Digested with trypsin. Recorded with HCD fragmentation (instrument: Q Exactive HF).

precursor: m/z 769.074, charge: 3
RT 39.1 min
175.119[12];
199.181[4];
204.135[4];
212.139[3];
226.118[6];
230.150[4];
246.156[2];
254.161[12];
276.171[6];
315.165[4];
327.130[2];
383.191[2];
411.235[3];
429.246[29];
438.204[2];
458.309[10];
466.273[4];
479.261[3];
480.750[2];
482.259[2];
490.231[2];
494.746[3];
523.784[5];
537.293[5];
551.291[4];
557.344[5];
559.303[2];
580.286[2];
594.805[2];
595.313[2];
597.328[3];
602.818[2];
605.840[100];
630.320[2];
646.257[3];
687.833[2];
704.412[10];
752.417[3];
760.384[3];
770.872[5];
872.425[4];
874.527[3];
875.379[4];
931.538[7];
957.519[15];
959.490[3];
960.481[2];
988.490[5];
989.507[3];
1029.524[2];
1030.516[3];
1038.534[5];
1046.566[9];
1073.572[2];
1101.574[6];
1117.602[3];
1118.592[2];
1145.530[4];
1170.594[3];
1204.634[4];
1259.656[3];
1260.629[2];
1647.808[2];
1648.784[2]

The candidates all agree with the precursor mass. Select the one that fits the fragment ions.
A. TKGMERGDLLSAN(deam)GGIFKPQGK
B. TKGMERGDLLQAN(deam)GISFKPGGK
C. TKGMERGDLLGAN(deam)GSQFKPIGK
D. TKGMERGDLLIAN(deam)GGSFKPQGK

Option A: TKGMERGDLLSAN(deam)GGIFKPQGK.

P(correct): 99%
Fragment annotation: 204.135 y2 | 212.139 b2-H2O | 230.150 b2 | 315.165 y3-NH3 | 411.235 y4-H2O | 429.246 y4 | 438.204 b8^2 | 466.273 y9^2 | 494.746 b9^2 | 523.784 y10^2 | 551.291 b10^2 | 557.344 y5 | 559.303 y11^2 | 594.805 b11^2 | 602.818 y12^2 | 630.320 b12^2 | 687.833 b13^2 | 704.412 y6 | 760.384 b7 | 874.527 y8 | 931.538 y9 | 988.490 b9 | 1029.524 y10-NH3 | 1038.534 y20^2 | 1046.566 y10 | 1073.572 a10 | 1101.574 b10 | 1117.602 y11 | 1170.594 b11-H2O | 1204.634 y12 | 1259.656 b12